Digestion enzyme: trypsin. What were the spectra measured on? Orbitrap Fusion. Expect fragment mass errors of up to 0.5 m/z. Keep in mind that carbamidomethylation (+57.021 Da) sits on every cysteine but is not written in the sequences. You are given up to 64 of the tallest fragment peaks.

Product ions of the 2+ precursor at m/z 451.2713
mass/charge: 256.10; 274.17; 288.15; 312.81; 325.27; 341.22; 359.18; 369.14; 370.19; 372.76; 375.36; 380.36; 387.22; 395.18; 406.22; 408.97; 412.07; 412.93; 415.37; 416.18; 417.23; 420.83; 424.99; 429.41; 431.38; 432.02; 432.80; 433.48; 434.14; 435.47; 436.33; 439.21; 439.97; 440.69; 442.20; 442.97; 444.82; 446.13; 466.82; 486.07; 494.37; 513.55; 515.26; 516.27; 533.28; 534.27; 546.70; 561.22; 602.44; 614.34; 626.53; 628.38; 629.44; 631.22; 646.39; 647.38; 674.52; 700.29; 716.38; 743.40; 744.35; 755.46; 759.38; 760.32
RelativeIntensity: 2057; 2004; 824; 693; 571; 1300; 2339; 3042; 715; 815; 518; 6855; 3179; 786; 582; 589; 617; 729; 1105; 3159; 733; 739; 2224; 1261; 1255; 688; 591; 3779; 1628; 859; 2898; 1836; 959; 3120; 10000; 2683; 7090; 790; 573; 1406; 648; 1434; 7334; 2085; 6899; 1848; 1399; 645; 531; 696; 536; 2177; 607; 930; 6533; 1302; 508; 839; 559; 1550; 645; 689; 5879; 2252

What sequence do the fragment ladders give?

The precursor ion at m/z 451.2713 carries charge 2+, so its neutral mass is 900.528 Da.

y ladder, starting at 19.018 for water plus a proton, read from the C-terminus:
y? 446.13: +427.11 = residues not identified by this step
y? 533.28: +87.15 = S
y? 646.39: +113.11 = L/I
y? 759.38: +112.99 = L/I
What remains between the final y ion and the whole peptide (MH+)? 142.16 = a mass that would fit A + A

b ions in order from the N-terminus, measured from a proton (1.007):
b? 256.10: +255.09 = possibly R + V
b? 369.14: +113.04 = L/I
b? 755.46: +386.32 = residues not identified by this step
MH+ less water exceeds the last b ion by 128.06, corresponding to K/Q

b 755.46 plus y 446.13 differs from the neutral mass plus two protons by 299.05 = possibly L/I + W

From these steps alone: [142.16 Da]LLS[299.05 Da](K/Q). L stands for leucine or isoleucine, which have the same mass.

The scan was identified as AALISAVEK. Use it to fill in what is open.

142.16 = AA (calculated 142.074)
299.05 = AVE (calculated 299.148)
The whole peptide comes to 900.528 Da, against 900.528 measured.

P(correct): 0.95
Fragment assignments: {"256.10": "b3", "341.22": "a4", "369.14": "b4", "370.19": "b4 M+1", "380.36": "y7++", "416.18": "y8++", "442.20": "precursor-H2O++", "446.13": "y4", "533.28": "y5", "534.27": "y5 M+1", "646.39": "y6", "647.38": "y6 M+1", "755.46": "b8", "759.38": "y7", "760.32": "y7 M+1"}